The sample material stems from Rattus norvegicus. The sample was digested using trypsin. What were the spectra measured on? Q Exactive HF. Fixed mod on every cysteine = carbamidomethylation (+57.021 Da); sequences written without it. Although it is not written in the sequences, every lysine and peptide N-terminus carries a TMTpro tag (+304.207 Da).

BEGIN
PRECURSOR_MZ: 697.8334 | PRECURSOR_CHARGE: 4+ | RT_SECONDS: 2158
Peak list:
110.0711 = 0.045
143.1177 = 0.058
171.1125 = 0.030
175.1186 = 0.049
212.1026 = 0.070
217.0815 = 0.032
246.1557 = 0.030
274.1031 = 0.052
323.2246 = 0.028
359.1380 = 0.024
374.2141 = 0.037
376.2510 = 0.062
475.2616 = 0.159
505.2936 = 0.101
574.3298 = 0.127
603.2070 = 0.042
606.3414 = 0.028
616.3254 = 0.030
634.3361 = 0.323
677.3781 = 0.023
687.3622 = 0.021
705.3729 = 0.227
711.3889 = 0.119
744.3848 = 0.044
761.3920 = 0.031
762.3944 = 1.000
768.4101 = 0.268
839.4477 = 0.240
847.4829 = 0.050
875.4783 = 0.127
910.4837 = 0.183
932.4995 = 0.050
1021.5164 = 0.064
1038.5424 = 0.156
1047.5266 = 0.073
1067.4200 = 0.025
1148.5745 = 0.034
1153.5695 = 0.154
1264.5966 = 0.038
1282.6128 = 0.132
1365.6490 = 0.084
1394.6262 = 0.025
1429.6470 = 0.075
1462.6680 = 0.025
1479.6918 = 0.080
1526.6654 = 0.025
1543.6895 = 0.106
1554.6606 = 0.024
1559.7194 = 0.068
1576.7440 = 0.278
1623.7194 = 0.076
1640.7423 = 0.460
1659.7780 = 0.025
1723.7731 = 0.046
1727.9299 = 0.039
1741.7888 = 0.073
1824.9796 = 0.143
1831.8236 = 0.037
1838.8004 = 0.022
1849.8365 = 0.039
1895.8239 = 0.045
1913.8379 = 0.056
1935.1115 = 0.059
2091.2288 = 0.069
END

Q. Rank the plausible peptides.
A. AEEAGIGDTPNM(ox)EDQAAGHVTQAR (very high, 99%)

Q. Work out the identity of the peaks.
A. b5 762.3944 | y15 1640.7423 | b3 634.3361 | y15-CH4SO 1576.7440 | y7 768.4101 | y8 839.4477 | b4 705.3729 | y9 910.4837 | y4 475.2616 | y10 1038.5424 | y11 1153.5695 | y12 1282.6128 | y5 574.3298 | b6 875.4783 | y6 711.3889 | y14 1543.6895 | b2 505.2936 | y13-CH4SO 1365.6490 | y14-CH4SO 1479.6918 | y15-NH3 1623.7194 | y13 1429.6470 | y16 1741.7888 | b8 1047.5266 | int. PN 212.1026 | y10-NH3 1021.5164 | b1 376.2510 | int. GI-CO 143.1177 | y18 1913.8379 | int. GDT 274.1031 | b7 932.4995 | a6 847.4829 | y1 175.1186 | y16-H2O 1723.7731 | Imm-H 110.0711 | y18-H2O 1895.8239 | b5-H2O 744.3848 | int. PNM(ox)ED 603.2070 | y18-CH4SO 1849.8365 | y12-H2O 1264.5966 | y3 374.2141 | b9 1148.5745 | int. DT 217.0815 | b3-H2O 616.3254 | int. GI 171.1125 | y2 246.1557 | a3 606.3414 | y14-NH3 1526.6654 | int. PNM(ox) 359.1380 | a4 677.3781 | y17-H2O 1838.8004 | b4-H2O 687.3622

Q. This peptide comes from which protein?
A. Microtubule-associated protein TAU (Q3S2J1), residues 64 to 87; the same sequence is also encoded elsewhere (other genes: 1).

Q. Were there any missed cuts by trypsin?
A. None were missed.

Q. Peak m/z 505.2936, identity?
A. mz=505.2936; ion=b2; description=the first 2 residues (AE), charge 1+